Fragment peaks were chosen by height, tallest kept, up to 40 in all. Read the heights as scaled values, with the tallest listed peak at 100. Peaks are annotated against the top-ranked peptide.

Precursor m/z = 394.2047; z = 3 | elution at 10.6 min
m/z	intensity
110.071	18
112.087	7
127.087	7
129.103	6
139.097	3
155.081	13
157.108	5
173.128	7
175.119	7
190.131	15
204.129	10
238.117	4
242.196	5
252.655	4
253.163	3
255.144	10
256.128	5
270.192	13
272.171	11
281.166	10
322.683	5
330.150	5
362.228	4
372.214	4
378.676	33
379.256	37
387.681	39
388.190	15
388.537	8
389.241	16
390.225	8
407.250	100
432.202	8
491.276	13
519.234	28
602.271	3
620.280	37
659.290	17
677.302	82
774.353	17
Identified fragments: 110.071 = Imm-H, 112.087 = Imm-R-NH3, 127.087 = b2-NH3^2+, 155.081 = internal PG, 157.108 = y1-H2O, 175.119 = y1, 204.129 = b3^2+, 238.117 = internal PGT-H2O, 242.196 = a2, 252.655 = b4^2+, 253.163 = b2-NH3, 255.144 = y2-NH3, 256.128 = internal PGT, 270.192 = b2, 272.171 = y2, 281.166 = b5^2+, 322.683 = b6-H2O^2+, 330.150 = y6-H2O^2+, 378.676 = y7-H2O^2+, 379.256 = a3, 387.681 = y7^2+, 388.190 = y7^2+ iso1, 389.241 = b3-H2O, 390.225 = b3-NH3, 407.250 = b3, 432.202 = y3, 519.234 = y4, 602.271 = y5-H2O, 620.280 = y5, 659.290 = y6-H2O, 677.302 = y6, 774.353 = y7
Suggested sequence: RLHPGTSC[Carbamidomethyl]PR
P(correct): 0.99
Other contenders: -
Mods: carbamidomethylation on C8 | Mass error: -0.7 ppm | Bonds covered: 8 of 9 | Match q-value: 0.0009 | Measured neutral mass: 1179.592 Da

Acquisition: Recorded for this sample: run type: standard; material: synthetic tryptic peptide pool. For these measurements the instrument was Orbitrap Fusion ETD and fragmentation was done by HCD. The peptides are synthetic standards.